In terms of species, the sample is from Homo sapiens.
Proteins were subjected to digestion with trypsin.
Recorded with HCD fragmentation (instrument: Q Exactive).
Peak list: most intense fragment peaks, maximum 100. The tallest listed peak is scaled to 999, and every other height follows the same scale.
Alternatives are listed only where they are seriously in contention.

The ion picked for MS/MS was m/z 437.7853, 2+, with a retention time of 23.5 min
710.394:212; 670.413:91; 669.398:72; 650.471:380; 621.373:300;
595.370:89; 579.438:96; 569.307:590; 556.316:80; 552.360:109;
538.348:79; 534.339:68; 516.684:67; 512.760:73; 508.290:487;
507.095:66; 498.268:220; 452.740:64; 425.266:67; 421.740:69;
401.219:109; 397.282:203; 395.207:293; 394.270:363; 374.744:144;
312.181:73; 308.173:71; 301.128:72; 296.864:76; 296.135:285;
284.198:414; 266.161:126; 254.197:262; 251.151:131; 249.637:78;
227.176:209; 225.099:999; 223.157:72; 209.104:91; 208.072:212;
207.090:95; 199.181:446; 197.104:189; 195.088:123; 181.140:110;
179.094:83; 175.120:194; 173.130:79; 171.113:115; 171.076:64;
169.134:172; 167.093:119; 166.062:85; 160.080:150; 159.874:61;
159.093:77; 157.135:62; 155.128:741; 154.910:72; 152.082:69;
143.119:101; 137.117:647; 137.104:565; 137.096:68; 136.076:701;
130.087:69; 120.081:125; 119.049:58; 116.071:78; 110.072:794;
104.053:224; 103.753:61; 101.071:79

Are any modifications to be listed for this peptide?
Yes. The peptide carries the following: a heavy SILAC label on K8.

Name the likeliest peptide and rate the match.
SHAVLLVK(+8.01) - 0.99

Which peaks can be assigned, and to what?
110.07 imm(H)
137.12 y1-H2O+
155.13 y1+
197.10 a2+
207.09 b2-H2O+
225.10 b2+
254.20 y2+
284.20 int. AVL
296.14 b3+
308.17 int. HAV
394.27 y7++
395.21 b4+
397.28 int. AVLL
508.29 b5+
579.44 y5+
621.37 b6+
650.47 y6+

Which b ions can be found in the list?
b2, b3, b4, b5 and b6.

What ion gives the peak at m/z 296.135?
What appears at m/z 296.135 is b3+, namely the first 3 residues (SHA), charge 1+.

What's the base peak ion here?
Ion b2+ is the peak at m/z 225.099: the first 2 residues (SH), charge 1+.

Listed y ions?
y1, y2, y5, y6 and y7.